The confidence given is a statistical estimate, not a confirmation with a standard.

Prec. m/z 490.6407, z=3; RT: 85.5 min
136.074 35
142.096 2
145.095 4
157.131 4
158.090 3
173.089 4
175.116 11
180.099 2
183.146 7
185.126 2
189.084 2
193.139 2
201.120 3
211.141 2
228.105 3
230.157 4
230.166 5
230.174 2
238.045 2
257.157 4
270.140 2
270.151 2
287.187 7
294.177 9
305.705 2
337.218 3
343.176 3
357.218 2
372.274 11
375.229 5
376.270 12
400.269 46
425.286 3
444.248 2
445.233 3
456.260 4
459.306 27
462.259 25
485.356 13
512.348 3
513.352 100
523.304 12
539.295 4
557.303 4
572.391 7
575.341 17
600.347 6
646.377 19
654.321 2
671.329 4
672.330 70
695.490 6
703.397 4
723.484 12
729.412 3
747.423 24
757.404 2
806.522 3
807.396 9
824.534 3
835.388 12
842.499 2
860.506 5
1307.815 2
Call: (tmt)-GIIPLTAISTVR [99%]
Elemental formula: C64[13C]4H121N16[15N]O18 | Calculated mass: 1468.9180 Da | Mass error: -12.0 ppm | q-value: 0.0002 | Protein: Arf-GAP with Rho-GAP domain, ANK repeat and PH domain-containing protein 2 (Arap2, Q8BZ05) | Protein positions: 523-534 | Order not fixed by the main ion series: T10-V11
Fragment annotation:
175.116 → y1 +R
375.229 → y3 +TV
462.259 → y4 +S
575.341 → y5 +I
646.377 → y6 +A
747.423 → y7 +T
860.506 → y8 +L
287.187 → b1 +(tmt)-G
400.269 → b2 +I
513.352 → b3 +I
723.484 → b5 +PL
824.534 → b6 +T
158.090 → y1-NH3
257.157 → y2-NH3
357.218 → y3-H2O
444.248 → y4-H2O
445.233 → y4-NH3
729.412 → y7-H2O
842.499 → y8-H2O
806.522 → b6-H2O
372.274 → a2
485.356 → a3
695.490 → a5
145.095 → internal TA-CO
157.131 → internal AI-CO
173.089 → internal TA
183.146 → internal IP-CO
185.126 → internal AI
189.084 → internal ST
201.120 → internal IS
211.141 → internal IP
230.166 → intact tag

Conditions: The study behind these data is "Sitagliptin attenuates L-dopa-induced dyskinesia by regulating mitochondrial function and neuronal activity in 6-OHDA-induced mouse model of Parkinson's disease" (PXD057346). Sample organism: Mus musculus. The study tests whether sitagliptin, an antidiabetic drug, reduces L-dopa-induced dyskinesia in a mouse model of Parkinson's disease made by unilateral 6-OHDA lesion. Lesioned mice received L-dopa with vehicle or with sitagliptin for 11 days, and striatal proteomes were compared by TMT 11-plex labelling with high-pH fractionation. Experimental condition: run type: fraction series; material: striatum; mixed conditions: vehicle + L-dopa and sitagliptin + L-dopa; fraction: fraction 05. Enzymatic digestion was performed using trypsin. The instrument in this experiment was Orbitrap Exploris 240; ions were fragmented by HCD.